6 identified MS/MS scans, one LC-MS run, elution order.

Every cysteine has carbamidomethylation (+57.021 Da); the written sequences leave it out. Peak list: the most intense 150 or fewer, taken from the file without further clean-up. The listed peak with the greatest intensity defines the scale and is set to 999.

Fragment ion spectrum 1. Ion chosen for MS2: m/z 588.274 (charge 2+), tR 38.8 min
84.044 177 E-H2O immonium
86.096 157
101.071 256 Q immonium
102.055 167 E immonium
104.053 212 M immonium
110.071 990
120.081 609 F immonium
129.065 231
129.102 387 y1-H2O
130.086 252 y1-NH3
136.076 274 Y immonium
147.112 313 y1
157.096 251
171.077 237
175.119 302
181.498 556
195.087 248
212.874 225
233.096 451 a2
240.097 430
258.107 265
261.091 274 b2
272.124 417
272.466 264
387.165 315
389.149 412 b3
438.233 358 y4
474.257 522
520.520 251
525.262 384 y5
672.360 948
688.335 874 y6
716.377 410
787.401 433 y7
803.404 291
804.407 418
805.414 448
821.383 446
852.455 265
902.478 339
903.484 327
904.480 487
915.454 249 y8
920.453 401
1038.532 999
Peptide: MEQVYSGSFK
Estimated probability: 99%
Other contenders: none close
Chemical formula: C52H78N12O17S; Protein match: Activating signal cointegrator 1 complex subunit 3 family 1 ASCC3L1, putative (TGME49_223390, S8G5E6)

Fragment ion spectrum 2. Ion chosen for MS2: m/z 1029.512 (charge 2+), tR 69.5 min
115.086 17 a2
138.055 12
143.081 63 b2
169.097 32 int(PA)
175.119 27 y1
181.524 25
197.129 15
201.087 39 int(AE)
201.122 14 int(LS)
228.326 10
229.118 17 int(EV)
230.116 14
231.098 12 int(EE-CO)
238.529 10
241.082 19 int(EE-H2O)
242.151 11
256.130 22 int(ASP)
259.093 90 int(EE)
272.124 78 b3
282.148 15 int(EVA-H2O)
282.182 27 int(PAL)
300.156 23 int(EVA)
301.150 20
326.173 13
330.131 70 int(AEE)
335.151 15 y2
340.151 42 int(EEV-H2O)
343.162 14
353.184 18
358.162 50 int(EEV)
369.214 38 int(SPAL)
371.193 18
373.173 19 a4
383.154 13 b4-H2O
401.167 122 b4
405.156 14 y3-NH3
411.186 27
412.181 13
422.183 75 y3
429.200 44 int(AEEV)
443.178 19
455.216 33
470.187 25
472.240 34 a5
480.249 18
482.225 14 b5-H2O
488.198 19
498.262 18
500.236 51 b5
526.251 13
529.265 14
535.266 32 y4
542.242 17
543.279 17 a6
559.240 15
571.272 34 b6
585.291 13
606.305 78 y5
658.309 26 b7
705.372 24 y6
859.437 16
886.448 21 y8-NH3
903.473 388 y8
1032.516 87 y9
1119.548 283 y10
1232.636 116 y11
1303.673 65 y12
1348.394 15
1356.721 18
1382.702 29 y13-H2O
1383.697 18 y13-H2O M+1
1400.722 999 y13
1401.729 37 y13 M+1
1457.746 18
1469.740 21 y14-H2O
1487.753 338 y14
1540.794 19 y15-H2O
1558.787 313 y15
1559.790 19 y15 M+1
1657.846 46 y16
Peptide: AAEEVASPALSEPTVAISCR
Estimated probability: 99%
Other contenders: none close
Chemical formula: C86H144N24O32S; Protein match: Nucleolar protein 5, putative (TGME49_205510, S8F8S4)

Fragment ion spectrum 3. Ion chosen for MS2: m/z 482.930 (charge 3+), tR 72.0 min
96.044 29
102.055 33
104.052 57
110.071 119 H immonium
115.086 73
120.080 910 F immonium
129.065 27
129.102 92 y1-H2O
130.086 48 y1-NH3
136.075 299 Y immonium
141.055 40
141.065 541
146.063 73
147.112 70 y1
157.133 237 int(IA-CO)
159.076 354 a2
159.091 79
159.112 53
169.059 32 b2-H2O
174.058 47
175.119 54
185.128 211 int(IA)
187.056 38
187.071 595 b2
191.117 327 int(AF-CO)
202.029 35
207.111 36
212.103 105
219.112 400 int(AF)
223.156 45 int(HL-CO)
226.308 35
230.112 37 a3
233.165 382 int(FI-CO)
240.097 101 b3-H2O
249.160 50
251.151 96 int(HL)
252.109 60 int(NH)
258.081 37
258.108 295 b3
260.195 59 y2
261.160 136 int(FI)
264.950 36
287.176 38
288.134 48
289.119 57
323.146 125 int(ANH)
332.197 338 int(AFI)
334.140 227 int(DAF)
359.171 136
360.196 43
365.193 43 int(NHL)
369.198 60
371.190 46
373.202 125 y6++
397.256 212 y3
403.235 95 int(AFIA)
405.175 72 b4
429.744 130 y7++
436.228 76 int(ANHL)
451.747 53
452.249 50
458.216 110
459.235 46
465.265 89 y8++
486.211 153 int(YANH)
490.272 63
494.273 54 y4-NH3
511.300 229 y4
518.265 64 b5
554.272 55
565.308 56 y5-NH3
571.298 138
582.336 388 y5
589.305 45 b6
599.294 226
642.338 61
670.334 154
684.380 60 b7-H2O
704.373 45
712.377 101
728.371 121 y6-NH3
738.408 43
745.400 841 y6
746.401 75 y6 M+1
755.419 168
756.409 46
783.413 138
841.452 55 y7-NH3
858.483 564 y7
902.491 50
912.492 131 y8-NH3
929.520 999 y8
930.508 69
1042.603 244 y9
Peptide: ADAFIALYANHLK
Estimated probability: 99%
Other contenders: none close
Chemical formula: C68H103N17O18; Protein match: Ribosomal protein RPS19 (RPS19, S8F069)

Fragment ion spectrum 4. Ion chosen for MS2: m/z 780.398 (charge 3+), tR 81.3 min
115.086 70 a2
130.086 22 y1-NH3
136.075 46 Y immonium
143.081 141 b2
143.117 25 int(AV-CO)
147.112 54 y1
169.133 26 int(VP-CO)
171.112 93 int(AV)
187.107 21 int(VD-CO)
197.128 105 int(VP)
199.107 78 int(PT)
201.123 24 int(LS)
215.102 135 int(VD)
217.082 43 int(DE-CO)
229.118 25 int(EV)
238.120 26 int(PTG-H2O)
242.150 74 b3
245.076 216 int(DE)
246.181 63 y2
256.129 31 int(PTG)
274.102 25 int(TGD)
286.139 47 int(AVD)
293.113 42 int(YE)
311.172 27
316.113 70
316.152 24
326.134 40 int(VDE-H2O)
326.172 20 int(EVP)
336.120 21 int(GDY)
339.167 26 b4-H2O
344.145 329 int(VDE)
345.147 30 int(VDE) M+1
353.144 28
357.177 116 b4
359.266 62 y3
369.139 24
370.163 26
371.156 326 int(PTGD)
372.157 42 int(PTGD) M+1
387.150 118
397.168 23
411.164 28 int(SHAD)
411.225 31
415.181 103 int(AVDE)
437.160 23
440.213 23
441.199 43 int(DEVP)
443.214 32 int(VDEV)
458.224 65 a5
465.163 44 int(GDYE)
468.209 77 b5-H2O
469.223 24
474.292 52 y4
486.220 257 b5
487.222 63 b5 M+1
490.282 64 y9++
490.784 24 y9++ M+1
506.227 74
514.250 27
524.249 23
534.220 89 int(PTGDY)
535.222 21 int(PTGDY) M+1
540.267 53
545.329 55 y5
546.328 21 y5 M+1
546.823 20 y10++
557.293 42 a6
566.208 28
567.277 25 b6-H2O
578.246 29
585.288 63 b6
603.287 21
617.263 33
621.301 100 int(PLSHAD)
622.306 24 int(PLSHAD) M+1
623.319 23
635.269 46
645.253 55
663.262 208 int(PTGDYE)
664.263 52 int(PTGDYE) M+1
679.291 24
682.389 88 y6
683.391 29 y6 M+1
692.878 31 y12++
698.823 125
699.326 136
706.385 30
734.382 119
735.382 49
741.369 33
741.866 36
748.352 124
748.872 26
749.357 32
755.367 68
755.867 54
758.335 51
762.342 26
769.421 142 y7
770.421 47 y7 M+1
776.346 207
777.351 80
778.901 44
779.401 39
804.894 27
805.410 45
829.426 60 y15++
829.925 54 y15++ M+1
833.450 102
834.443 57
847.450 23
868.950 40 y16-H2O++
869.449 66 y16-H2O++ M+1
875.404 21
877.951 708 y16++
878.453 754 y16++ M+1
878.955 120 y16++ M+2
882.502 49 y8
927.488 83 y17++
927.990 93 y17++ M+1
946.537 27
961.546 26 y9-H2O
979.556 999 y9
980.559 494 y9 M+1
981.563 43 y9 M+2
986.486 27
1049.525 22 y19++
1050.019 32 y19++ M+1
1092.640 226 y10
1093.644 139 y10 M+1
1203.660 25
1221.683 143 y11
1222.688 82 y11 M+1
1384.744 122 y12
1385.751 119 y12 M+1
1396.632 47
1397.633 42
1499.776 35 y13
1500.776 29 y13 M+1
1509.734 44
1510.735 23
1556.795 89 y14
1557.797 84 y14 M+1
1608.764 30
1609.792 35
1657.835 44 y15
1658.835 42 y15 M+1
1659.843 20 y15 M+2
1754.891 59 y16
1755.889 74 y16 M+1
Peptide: AAVDEVPTGDYELPLSHADIVK
Estimated probability: 99%
Other contenders: none close
Chemical formula: C104H163N25O36; Protein match: 3-methyl-2-oxobutanoate dehydrogenase (2-methylpropanoyl-transferring) (TGME49_314400, A0A125YX31)

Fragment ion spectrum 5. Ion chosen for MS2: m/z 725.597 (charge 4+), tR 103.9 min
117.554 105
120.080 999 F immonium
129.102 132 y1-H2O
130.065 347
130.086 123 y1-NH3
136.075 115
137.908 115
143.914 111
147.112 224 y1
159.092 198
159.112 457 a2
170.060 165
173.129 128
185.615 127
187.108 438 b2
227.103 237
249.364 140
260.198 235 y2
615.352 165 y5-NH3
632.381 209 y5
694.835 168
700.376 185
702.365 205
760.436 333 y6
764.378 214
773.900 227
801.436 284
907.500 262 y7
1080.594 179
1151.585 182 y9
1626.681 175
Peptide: SVLSEVDKNNDGEVDFDEFQQMLLK
Estimated probability: 90%
Other contenders: none close
Chemical formula: C125H195N31O46S; Protein match: non-specific serine/threonine protein kinase (CDPK1, A0A125YH30)

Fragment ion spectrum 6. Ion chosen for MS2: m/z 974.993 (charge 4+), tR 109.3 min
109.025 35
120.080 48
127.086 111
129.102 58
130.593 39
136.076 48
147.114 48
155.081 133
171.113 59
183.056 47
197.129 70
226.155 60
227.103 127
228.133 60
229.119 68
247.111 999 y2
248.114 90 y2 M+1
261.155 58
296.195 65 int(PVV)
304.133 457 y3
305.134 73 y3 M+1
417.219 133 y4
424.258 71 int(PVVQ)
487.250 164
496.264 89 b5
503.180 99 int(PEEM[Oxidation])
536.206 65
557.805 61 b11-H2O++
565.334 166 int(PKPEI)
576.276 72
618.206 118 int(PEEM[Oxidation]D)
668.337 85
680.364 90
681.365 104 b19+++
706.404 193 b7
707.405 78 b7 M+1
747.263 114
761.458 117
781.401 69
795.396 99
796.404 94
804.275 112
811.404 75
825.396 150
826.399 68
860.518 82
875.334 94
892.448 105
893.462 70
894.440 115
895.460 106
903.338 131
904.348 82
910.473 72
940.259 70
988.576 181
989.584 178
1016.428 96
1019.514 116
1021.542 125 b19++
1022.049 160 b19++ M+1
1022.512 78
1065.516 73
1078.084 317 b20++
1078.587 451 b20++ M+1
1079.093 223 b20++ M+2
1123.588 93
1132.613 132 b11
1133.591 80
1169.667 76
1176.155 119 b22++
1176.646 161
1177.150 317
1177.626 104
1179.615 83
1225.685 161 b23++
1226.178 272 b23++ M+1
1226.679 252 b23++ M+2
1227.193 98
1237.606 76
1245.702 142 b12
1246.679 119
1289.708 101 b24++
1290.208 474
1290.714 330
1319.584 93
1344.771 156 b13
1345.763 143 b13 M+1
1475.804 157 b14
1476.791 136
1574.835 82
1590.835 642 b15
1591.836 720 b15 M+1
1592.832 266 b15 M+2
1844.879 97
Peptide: RGPANPLPDTIIVMDPKPEIPVVQPEEM[Oxidation]DEGVLGPM
Estimated probability: 90%
Other contenders: none close
Chemical formula: C171H278N42O55S3; Protein match: 40S ribosomal protein S3 (RPS3, S8EZS1)

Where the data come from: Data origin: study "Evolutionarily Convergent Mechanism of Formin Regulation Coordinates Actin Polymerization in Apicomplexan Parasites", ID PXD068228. Taxon: Toxoplasma gondii ME49. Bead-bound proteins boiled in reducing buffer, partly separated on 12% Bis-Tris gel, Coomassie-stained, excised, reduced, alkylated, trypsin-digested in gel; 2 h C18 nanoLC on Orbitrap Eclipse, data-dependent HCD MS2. Recorded for this sample: strain: ME49; extract: in-gel tryptic digest. Protein cleavage by trypsin. MS used: Orbitrap Eclipse.